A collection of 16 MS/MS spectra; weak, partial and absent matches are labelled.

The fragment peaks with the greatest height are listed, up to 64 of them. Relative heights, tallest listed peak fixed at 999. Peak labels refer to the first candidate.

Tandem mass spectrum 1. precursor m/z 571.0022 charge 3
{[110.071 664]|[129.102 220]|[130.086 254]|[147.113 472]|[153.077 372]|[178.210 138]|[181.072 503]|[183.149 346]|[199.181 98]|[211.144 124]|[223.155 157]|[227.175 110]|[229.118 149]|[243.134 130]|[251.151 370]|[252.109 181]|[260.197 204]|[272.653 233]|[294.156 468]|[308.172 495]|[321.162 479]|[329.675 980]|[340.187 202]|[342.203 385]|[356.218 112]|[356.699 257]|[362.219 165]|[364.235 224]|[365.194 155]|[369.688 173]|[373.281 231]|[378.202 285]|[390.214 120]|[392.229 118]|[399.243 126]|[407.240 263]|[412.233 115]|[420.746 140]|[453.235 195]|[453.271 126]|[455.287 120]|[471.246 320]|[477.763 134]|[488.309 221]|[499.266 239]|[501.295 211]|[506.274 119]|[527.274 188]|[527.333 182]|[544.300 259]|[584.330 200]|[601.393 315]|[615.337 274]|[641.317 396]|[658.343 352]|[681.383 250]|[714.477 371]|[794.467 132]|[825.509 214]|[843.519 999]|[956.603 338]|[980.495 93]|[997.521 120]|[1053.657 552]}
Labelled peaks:
| m/z | ion |
|---|---|
| 147.113 | y1 +K |
| 260.197 | y2 +I |
| 373.281 | y3 +L |
| 488.309 | y4 +D |
| 601.393 | y5 +L |
| 714.477 | y6 +L |
| 843.519 | y7 +E |
| 956.603 | y8 +L |
| 1053.657 | y9 +P |
| 527.333 | y9^2 |
| 129.102 | y1-H2O |
| 130.086 | y1-NH3 |
| 825.509 | y7-H2O |
| 183.149 | internal PL-CO |
| 199.181 | internal II-CO |
| 211.144 | internal PL |
| 223.155 | internal IH-CO |
| 227.175 | internal II |
| 229.118 | internal LD |
| 243.134 | internal LE |
| 251.151 | internal IH |
| 340.187 | internal PLE |
| 342.203 | internal LLD |
| 356.218 | internal LEL |
| 364.235 | internal IIH |
| 453.271 | internal PLEL |
| 455.287 | internal LLDL |
| 471.246 | internal ELLD |
| 681.383 | internal PLELLD |
| 110.071 | H immonium |
Suggested sequence: (ac)-HIIHN(deam)PLELLDLIK
Assignment confidence: very likely
Could also be: none in contention

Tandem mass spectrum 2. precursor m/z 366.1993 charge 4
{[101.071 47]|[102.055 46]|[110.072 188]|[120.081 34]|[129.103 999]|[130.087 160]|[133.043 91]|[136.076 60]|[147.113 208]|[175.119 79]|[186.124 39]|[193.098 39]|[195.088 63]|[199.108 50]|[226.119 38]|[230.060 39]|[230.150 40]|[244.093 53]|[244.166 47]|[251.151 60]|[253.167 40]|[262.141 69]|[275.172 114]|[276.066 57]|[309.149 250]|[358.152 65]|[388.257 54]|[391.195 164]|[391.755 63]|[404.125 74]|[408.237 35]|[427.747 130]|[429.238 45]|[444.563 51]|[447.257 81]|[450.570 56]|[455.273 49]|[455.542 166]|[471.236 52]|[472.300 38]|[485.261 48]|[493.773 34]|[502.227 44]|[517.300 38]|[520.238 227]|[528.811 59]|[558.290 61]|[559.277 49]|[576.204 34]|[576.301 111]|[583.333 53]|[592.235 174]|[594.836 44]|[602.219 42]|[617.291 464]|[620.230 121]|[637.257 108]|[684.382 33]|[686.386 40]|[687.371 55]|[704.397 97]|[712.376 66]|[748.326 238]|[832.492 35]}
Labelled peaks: -
Suggested sequence: unidentified

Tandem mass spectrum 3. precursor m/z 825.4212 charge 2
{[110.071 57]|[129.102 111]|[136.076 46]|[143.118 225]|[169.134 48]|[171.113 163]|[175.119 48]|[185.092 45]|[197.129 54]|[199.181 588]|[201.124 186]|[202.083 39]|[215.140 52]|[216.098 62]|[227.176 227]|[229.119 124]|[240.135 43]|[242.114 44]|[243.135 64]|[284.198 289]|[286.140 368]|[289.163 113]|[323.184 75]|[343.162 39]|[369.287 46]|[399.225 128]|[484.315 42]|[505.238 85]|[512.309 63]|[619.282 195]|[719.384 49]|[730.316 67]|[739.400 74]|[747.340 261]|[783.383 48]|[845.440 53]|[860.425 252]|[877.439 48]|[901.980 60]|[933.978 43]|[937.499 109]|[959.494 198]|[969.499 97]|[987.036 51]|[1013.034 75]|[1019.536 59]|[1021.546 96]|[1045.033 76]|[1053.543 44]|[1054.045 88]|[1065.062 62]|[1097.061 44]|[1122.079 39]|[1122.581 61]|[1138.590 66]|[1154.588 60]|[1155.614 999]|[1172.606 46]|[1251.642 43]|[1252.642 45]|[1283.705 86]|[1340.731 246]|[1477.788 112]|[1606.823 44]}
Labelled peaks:
| m/z | ion |
|---|---|
| 175.119 | y1 +R |
| 289.163 | y3 +GG |
| 505.238 | y5 +SE |
| 619.282 | y6 +N |
| 747.340 | y7 +Q |
| 860.425 | y8 +I |
| 959.494 | y9 +V |
| 1155.614 | y11 +PV |
| 1283.705 | y12 +K |
| 1340.731 | y13 +G |
| 1477.788 | y14 +H |
| 739.400 | y14^2 |
| 730.316 | y7-NH3 |
| 1138.590 | y11-NH3 |
| 323.184 | internal HGK |
| 110.071 | H immonium |
Suggested sequence: (ac)-EHGKPVVIQNSEGGR picked at isotope +1
Assignment confidence: very likely
Could also be: none in contention

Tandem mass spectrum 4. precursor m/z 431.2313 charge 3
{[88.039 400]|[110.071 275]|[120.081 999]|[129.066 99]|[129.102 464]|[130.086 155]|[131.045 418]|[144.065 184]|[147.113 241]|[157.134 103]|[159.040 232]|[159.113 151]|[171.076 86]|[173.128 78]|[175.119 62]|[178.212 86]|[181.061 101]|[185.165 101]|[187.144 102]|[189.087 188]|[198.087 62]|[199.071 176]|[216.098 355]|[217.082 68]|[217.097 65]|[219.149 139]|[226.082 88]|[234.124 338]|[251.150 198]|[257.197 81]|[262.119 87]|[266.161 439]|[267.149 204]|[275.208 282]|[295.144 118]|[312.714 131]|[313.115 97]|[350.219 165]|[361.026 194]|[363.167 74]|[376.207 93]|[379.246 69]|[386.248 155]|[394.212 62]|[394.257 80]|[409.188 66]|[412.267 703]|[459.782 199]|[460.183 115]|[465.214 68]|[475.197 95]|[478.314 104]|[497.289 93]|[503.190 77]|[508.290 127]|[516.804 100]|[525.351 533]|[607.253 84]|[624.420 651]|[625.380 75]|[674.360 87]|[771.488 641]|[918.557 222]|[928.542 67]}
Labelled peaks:
| m/z | ion |
|---|---|
| 147.113 | y1 +K |
| 275.208 | y2 +K |
| 412.267 | y3 +H |
| 525.351 | y4 +I |
| 624.420 | y5 +V |
| 312.714 | y5^2 |
| 771.488 | y6 +F |
| 386.248 | y6^2 |
| 918.557 | y7 +F |
| 459.782 | y7^2 |
| 516.804 | y8^2 +N |
| 129.102 | y1-H2O |
| 130.086 | y1-NH3 |
| 257.197 | y2-H2O |
| 394.257 | y3-H2O |
| 508.290 | y8-NH3^2 |
| 198.087 | internal TN-H2O |
| 216.098 | internal TN |
| 234.124 | internal NF-CO |
| 251.150 | internal IH |
| 262.119 | internal NF |
| 266.161 | internal HK |
| 267.149 | internal FF-CO |
| 295.144 | internal FF |
| 350.219 | internal VIH |
| 363.167 | internal TNF |
| 379.246 | internal IHK |
| 394.212 | internal FFV |
| 409.188 | internal NFF |
| 478.314 | internal VIHK |
| 497.289 | internal FVIH |
| 88.039 | D immonium |
| 110.071 | H immonium |
| 120.081 | F immonium |
| 217.097 | internal TN 13C |
Suggested sequence: (ac)-DTNFFVIHKK picked at isotope +1
Assignment confidence: very likely
Could also be: (ac)-DTN(deam)FFVIHKK, long shot

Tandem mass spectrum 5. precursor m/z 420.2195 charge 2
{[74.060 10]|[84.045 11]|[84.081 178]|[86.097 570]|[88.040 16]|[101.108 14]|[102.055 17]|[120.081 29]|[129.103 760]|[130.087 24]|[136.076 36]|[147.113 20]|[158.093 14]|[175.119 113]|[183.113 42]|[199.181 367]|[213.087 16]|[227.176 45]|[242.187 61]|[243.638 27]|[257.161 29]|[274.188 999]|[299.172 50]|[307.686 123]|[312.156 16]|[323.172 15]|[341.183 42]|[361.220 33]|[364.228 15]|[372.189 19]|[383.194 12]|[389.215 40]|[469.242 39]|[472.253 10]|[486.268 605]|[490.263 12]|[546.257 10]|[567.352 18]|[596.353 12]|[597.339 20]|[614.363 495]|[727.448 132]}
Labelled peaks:
| m/z | ion |
|---|---|
| 175.119 | y1 +R |
| 274.188 | y2 +V |
| 389.215 | y3 +N(deam) |
| 158.093 | y1-NH3 |
| 257.161 | y2-NH3 |
| 372.189 | y3-NH3 |
| 74.060 | T immonium |
| 86.097 | L/I immonium |
Suggested sequence: (ac)-ITGHN(deam)VR
Assignment confidence: very likely
Could also be: none in contention

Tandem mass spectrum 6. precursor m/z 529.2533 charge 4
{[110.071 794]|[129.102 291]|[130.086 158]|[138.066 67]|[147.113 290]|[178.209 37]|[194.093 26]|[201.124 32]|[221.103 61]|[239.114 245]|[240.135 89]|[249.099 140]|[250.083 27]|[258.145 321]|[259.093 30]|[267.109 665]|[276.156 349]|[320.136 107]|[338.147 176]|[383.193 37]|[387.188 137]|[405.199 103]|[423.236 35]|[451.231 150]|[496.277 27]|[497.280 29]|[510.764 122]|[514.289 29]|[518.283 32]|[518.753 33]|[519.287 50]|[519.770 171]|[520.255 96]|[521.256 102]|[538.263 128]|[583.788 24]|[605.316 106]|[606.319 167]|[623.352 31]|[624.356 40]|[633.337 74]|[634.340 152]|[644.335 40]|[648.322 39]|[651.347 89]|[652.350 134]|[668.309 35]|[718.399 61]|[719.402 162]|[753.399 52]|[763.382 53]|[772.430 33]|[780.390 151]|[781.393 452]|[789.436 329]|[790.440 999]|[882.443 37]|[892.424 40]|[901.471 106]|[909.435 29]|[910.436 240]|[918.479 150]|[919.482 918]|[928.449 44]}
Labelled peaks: -
Suggested sequence: unknown

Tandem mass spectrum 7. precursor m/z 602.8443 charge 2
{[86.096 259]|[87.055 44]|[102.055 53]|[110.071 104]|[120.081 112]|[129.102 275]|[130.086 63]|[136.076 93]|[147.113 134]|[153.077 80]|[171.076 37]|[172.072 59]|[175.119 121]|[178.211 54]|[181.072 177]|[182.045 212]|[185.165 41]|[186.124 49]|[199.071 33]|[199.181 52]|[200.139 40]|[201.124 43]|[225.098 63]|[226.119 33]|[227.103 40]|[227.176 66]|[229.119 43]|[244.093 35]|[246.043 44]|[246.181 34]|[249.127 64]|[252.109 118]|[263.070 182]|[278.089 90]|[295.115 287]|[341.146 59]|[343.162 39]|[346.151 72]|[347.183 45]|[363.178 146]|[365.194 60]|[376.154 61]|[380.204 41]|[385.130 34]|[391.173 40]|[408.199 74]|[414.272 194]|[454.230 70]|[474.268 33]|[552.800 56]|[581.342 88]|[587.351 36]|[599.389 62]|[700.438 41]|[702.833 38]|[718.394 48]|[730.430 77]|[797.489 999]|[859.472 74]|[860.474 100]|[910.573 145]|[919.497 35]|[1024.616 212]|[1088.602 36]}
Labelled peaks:
| m/z | ion |
|---|---|
| 175.119 | y1 +R |
| 474.268 | y4 +LAD |
| 587.351 | y5 +I |
| 700.438 | y6 +L |
| 797.489 | y7 +P |
| 910.573 | y8 +I |
| 1024.616 | y9 +N |
| 730.430 | b6 |
| 86.096 | L/I immonium |
| 87.055 | N immonium |
| 110.071 | H immonium |
Suggested sequence: (ac)-HNIPLILADR picked at isotope +1
Assignment confidence: very likely
Could also be: none in contention

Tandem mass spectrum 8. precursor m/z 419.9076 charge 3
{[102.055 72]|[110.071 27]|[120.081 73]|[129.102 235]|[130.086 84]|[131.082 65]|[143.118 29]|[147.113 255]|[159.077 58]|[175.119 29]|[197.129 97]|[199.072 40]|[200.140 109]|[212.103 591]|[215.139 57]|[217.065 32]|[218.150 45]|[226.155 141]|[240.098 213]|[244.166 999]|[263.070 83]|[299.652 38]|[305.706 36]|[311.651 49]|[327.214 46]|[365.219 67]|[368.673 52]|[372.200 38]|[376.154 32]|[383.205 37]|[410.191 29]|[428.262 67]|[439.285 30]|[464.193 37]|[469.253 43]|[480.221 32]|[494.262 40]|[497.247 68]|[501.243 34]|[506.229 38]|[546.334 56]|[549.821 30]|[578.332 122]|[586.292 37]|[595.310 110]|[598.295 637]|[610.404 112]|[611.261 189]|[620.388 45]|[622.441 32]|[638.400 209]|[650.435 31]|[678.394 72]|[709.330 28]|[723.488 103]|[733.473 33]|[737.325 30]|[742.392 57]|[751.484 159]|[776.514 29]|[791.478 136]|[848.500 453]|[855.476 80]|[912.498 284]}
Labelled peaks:
| m/z | ion |
|---|---|
| 147.113 | y1 +K |
| 244.166 | y2 +P |
| 506.229 | y4 +M(ox)D |
| 549.821 | y9^2 |
| 578.332 | y10^2 +G |
| 159.077 | b2 +TG |
| 428.262 | b4 +IR |
| 638.400 | b6 +PL |
| 751.484 | b7 +I |
| 129.102 | y1-H2O |
| 130.086 | y1-NH3 |
| 226.155 | y2-H2O |
| 546.334 | y10-CH4SO^2 |
| 620.388 | b6-H2O |
| 733.473 | b7-H2O |
| 131.082 | a2 |
| 610.404 | a6 |
| 723.488 | a7 |
| 327.214 | internal GIR |
| 376.154 | internal IM(ox)D |
| 586.292 | internal PLIM(ox)D |
Suggested sequence: TGIRPLIM(ox)DPK picked at isotope +1
Assignment confidence: near certain
Could also be: none in contention

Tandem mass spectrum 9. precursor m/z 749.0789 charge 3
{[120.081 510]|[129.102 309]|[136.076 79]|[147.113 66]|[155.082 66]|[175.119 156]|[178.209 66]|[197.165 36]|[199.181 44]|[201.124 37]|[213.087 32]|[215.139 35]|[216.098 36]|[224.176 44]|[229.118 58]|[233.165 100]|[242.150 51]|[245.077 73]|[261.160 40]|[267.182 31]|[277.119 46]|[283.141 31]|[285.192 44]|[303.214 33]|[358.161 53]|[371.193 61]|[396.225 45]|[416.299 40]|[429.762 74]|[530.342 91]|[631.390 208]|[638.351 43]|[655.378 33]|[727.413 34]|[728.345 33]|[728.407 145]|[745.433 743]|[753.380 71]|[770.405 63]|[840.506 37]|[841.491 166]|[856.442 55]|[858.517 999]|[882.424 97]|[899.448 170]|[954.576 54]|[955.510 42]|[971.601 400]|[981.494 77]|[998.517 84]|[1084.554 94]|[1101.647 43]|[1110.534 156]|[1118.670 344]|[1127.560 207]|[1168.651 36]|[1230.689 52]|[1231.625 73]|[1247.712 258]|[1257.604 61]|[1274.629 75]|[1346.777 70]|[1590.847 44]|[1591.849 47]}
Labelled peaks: -
Suggested sequence: unknown

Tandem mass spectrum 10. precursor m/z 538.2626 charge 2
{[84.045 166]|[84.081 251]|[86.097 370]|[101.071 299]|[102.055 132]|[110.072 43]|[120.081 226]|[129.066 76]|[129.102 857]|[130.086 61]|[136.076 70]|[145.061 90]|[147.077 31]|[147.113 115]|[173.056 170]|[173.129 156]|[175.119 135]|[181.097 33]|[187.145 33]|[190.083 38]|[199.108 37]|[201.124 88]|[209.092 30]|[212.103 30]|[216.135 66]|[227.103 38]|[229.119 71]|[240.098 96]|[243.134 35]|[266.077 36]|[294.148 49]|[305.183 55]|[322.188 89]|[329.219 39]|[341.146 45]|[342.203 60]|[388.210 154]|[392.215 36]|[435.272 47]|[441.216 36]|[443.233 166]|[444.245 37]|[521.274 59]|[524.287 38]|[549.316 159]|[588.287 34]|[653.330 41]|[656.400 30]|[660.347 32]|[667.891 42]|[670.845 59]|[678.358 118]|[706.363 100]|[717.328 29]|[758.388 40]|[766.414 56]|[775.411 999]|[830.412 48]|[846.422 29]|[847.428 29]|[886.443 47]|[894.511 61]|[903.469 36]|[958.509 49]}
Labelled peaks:
| m/z | ion |
|---|---|
| 175.119 | y1 +R |
| 322.188 | y2 +F |
| 435.272 | y3 +L |
| 549.316 | y4 +N |
| 678.358 | y5 +E |
| 775.411 | y6 +P |
| 388.210 | y6^2 |
| 903.469 | y7 +Q |
| 660.347 | y5-H2O |
| 758.388 | y6-NH3 |
| 886.443 | y7-NH3 |
| 443.233 | y7-H2O^2 |
| 341.146 | internal PEN |
| 84.045 | E-H2O immonium |
| 86.097 | L/I immonium |
| 101.071 | Q immonium |
| 102.055 | E immonium |
| 120.081 | F immonium |
Suggested sequence: (ac)-EQPENLFR picked at isotope +1
Assignment confidence: very likely
Could also be: none in contention

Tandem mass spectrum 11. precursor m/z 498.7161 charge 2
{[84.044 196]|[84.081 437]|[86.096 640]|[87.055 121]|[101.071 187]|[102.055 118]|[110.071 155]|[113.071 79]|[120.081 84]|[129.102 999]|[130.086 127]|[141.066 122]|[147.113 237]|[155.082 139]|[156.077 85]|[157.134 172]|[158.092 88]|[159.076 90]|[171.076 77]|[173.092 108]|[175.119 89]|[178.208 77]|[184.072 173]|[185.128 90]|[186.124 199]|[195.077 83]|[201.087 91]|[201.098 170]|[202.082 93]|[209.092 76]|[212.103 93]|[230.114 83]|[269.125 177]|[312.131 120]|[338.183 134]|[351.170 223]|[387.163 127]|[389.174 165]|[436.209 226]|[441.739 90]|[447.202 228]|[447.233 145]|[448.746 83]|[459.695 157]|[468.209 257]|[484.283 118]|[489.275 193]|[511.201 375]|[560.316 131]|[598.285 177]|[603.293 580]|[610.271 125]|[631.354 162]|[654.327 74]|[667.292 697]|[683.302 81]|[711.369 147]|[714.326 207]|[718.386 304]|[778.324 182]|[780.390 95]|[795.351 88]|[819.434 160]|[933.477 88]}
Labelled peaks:
| m/z | ion |
|---|---|
| 147.113 | y1 +K |
| 351.170 | y3 +GM(ox) |
| 511.201 | y4 +C(cam) |
| 610.271 | y5 +V |
| 667.292 | y6 +G |
| 795.351 | y7 +Q |
| 201.087 | b2 +(ac)-GT |
| 129.102 | y1-H2O |
| 130.086 | y1-NH3 |
| 447.202 | y4-CH4SO |
| 603.293 | y6-CH4SO |
| 778.324 | y7-NH3 |
| 468.209 | b5-NH3 |
| 173.092 | a2 |
| 84.044 | Q-NH3 immonium |
| 84.081 | K-NH3 immonium |
| 101.071 | Q immonium |
Suggested sequence: (ac)-GTQGVC(cam)GM(ox)K picked at isotope +1
Assignment confidence: very likely
Could also be: none in contention

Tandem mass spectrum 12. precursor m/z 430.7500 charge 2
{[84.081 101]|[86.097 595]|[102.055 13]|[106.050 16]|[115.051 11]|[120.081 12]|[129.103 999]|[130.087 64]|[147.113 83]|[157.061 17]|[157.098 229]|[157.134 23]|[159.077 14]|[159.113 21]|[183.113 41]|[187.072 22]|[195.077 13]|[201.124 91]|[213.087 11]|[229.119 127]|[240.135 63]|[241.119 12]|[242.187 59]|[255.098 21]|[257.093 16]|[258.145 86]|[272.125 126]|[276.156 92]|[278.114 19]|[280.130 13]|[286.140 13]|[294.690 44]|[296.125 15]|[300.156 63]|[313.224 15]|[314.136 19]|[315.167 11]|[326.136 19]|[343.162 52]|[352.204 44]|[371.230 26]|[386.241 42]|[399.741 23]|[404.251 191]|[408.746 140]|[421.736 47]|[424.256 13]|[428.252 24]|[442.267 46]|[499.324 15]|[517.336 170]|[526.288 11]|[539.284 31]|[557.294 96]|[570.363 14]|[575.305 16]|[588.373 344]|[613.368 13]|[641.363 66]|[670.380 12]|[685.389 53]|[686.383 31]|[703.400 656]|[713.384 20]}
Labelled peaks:
| m/z | ion |
|---|---|
| 147.113 | y1 +K |
| 276.156 | y2 +E |
| 404.251 | y3 +K |
| 517.336 | y4 +L |
| 229.119 | b2 +LN(deam) |
| 343.162 | b3 +N |
| 713.384 | b6 +LKE |
| 129.103 | y1-H2O |
| 130.087 | y1-NH3 |
| 258.145 | y2-H2O |
| 386.241 | y3-H2O |
| 499.324 | y4-H2O |
| 613.368 | y5-H2O |
| 326.136 | b3-NH3 |
| 201.124 | a2 |
| 315.167 | a3 |
| 685.389 | a6 |
| 421.736 | parent-NH3^2 |
| 371.230 | internal LKE |
| 84.081 | K-NH3 immonium |
| 86.097 | L/I immonium |
| 102.055 | E immonium |
| 686.383 | a6 13C |
Suggested sequence: LN(deam)NLKEK picked at isotope +1
Assignment confidence: near certain
Could also be: none in contention

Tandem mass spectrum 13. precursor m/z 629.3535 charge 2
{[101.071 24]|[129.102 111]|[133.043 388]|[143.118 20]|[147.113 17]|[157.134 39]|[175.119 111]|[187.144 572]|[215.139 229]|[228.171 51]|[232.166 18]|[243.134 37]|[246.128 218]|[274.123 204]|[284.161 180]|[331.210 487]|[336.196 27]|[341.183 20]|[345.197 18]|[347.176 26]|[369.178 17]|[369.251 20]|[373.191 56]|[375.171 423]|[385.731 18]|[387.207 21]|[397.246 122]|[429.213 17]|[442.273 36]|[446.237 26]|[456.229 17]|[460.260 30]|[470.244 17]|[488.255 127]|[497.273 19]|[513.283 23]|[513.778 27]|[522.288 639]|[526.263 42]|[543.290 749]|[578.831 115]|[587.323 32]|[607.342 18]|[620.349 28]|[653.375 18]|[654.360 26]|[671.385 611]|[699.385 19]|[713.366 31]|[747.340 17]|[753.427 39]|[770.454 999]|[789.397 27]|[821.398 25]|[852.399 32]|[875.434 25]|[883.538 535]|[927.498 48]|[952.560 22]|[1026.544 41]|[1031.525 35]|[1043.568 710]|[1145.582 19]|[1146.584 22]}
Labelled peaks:
| m/z | ion |
|---|---|
| 175.119 | y1 +R |
| 331.210 | y3 +GV |
| 446.237 | y4 +D |
| 543.290 | y5 +P |
| 671.385 | y6 +K |
| 336.196 | y6^2 |
| 770.454 | y7 +V |
| 385.731 | y7^2 |
| 883.538 | y8 +I |
| 442.273 | y8^2 |
| 1043.568 | y9 +C(cam) |
| 522.288 | y9^2 |
| 578.831 | y10^2 +L |
| 215.139 | b2 +TL |
| 375.171 | b3 +C(cam) |
| 488.255 | b4 +I |
| 587.323 | b5 +V |
| 927.498 | b8 +KPD |
| 429.213 | y4-NH3 |
| 526.263 | y5-NH3 |
| 653.375 | y6-H2O |
| 654.360 | y6-NH3 |
| 753.427 | y7-NH3 |
| 1026.544 | y9-NH3 |
| 513.283 | y9-H2O^2 |
| 513.778 | y9-NH3^2 |
| 470.244 | b4-H2O |
| 187.144 | a2 |
| 347.176 | a3 |
| 460.260 | a4 |
| 620.349 | parent-H2O^2 |
| 228.171 | internal VK |
| 246.128 | internal LC(cam)-CO |
| 274.123 | internal LC(cam) |
| 341.183 | internal KPD |
| 369.178 | internal PDGV |
| 373.191 | internal C(cam)IV |
| 387.207 | internal LC(cam)I |
| 133.043 | C(cam) immonium |
Suggested sequence: TLC(cam)IVKPDGVR
Assignment confidence: near certain
Could also be: none in contention

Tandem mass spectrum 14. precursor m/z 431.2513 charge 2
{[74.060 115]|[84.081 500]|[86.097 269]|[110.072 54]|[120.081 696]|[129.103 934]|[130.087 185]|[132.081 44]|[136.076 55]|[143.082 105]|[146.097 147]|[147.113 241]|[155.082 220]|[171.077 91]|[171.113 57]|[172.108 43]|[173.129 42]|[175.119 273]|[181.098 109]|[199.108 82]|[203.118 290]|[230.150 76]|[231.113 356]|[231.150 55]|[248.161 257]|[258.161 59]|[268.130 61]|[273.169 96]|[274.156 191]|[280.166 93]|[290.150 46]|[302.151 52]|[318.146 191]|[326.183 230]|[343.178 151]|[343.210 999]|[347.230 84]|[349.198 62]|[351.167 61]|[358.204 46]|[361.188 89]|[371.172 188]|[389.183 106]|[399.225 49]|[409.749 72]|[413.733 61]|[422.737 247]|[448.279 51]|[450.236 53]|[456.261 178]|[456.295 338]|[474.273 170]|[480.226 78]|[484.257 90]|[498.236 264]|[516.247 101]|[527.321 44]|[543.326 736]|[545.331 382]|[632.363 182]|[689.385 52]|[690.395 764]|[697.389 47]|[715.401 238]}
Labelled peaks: -
Suggested sequence: not identified

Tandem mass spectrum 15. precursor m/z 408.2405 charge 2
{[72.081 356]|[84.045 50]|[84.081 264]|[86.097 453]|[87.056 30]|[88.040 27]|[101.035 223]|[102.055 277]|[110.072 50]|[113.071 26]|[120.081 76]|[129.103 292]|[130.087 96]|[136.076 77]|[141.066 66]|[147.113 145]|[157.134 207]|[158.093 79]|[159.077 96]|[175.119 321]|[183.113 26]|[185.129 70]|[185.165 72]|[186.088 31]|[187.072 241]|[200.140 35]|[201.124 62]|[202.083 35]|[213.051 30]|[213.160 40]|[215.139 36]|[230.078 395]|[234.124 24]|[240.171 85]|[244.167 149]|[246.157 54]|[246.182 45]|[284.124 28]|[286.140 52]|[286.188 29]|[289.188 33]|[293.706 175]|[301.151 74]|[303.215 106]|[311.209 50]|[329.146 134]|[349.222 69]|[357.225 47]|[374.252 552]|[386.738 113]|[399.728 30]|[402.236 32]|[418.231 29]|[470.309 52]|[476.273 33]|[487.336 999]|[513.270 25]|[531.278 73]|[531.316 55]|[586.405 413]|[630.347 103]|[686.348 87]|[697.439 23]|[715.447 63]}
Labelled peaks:
| m/z | ion |
|---|---|
| 175.119 | y1 +R |
| 303.215 | y2 +K |
| 374.252 | y3 +A |
| 487.336 | y4 +L |
| 586.405 | y5 +V |
| 293.706 | y5^2 |
| 715.447 | y6 +E |
| 158.093 | y1-NH3 |
| 286.188 | y2-NH3 |
| 357.225 | y3-NH3 |
| 470.309 | y4-NH3 |
| 697.439 | y6-H2O |
| 349.222 | y6-H2O^2 |
| 157.134 | internal LA-CO |
| 185.129 | internal LA |
| 185.165 | internal VL-CO |
| 200.140 | internal AK |
| 213.160 | internal VL |
| 72.081 | V immonium |
| 84.045 | E-H2O immonium |
| 84.081 | K-NH3 immonium |
| 86.097 | L/I immonium |
| 102.055 | E immonium |
Suggested sequence: (ac)-GEVLAKR picked at isotope +1
Assignment confidence: very likely
Could also be: none in contention

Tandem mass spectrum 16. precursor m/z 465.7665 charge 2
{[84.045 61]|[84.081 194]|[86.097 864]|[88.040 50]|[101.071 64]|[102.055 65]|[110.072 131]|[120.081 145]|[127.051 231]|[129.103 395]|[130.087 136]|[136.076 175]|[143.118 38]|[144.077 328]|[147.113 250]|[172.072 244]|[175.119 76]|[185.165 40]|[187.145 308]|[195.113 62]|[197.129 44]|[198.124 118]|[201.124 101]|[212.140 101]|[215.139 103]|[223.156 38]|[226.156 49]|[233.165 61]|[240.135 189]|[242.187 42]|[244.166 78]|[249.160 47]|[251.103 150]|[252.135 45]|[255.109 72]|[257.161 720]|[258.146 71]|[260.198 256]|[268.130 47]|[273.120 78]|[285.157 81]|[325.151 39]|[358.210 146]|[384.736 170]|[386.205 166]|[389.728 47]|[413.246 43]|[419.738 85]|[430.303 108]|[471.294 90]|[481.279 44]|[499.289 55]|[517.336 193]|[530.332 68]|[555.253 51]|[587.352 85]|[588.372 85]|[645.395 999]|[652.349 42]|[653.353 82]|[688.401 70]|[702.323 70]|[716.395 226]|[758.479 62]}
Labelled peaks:
| m/z | ion |
|---|---|
| 147.113 | y1 +K |
| 260.198 | y2 +L |
| 517.336 | y4 +KE |
| 645.395 | y5 +Q |
| 758.479 | y6 +I |
| 129.103 | y1-H2O |
| 130.087 | y1-NH3 |
| 242.187 | y2-H2O |
| 386.205 | internal QKE |
| 499.289 | internal IQKE |
| 84.045 | E-H2O immonium |
| 84.081 | K-NH3 immonium |
| 86.097 | L/I immonium |
| 101.071 | Q immonium |
| 102.055 | E immonium |
Suggested sequence: (ac)-EIQKELK picked at isotope +1
Assignment confidence: very likely
Could also be: none in contention

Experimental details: Source species: Borreliella burgdorferi.